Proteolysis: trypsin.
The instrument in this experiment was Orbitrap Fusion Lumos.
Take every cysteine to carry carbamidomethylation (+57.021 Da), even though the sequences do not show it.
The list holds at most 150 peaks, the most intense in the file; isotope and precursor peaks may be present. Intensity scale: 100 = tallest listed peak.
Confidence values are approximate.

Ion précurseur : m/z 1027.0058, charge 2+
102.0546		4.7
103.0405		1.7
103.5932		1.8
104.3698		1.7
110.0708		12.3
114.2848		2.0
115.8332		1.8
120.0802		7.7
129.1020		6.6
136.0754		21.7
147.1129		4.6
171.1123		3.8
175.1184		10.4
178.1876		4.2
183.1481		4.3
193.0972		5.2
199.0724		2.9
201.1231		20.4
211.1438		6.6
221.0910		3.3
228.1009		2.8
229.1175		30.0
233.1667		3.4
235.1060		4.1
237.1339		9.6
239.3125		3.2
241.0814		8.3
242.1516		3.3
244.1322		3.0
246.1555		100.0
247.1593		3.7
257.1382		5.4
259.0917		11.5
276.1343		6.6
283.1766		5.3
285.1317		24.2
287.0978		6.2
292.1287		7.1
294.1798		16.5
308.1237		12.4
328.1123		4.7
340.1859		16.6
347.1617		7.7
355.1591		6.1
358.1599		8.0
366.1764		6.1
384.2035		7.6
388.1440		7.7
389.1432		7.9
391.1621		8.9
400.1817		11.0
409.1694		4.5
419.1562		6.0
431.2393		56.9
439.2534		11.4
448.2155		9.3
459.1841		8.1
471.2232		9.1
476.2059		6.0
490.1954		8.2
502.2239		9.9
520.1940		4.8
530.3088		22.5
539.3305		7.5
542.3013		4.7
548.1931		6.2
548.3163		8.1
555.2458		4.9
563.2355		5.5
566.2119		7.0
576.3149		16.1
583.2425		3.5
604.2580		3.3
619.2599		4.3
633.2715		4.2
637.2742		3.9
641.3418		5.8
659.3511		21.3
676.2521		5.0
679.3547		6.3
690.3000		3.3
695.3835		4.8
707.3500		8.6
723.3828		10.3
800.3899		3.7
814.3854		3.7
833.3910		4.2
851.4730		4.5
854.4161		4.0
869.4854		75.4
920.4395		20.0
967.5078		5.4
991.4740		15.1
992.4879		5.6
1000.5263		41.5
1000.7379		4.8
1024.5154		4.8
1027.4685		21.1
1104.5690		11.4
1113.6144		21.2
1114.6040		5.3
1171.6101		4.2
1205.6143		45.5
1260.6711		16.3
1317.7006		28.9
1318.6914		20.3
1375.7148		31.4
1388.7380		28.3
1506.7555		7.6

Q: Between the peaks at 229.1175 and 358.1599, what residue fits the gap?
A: Difference 129.0424, in line with glutamate (E) (residue mass 129.0426).

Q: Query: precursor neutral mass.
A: That works out to 2051.997 Da: (m/z − 1.00728) × 2.

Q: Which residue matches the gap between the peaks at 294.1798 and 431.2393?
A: Between the peaks lies a gap of 137.0595, matching histidine (H), for which the residue mass is 137.0589.

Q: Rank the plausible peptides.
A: VEESGYAGFIMPIEVHFK (confidence 99%)

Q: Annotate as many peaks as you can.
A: y_7 (869.4854); y_3 (431.2393); y_8 (1000.5263); b_2 (229.1175); y_11 (1317.7006); y_12 (1388.7380); y_4 (530.3088); imm(Y) (136.0754); y_5 (659.3511); y_9 (1113.6144); a_2 (201.1231); internal PIE (340.1859); y_2 (294.1798); y_10 (1260.6711); internal PIEVH (576.3149); internal SGY (308.1237); imm(H) (110.0708); internal PIEV (439.2534); internal PIEVHF (723.3828); internal MPIE (471.2232); b_3 (358.1599); imm(F) (120.0802); internal VHF (384.2035); internal GYA (292.1287); internal AGF (276.1343); y_1-H2O (129.1020); internal EVH (366.1764); y_5-H2O (641.3418); imm(E) (102.0546); y_1 (147.1129); y_7-H2O (851.4730)

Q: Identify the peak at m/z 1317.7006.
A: Identity of m/z 1317.7006: y_11 - the last 11 residues (GFIMPIEVHFK), charge 1+.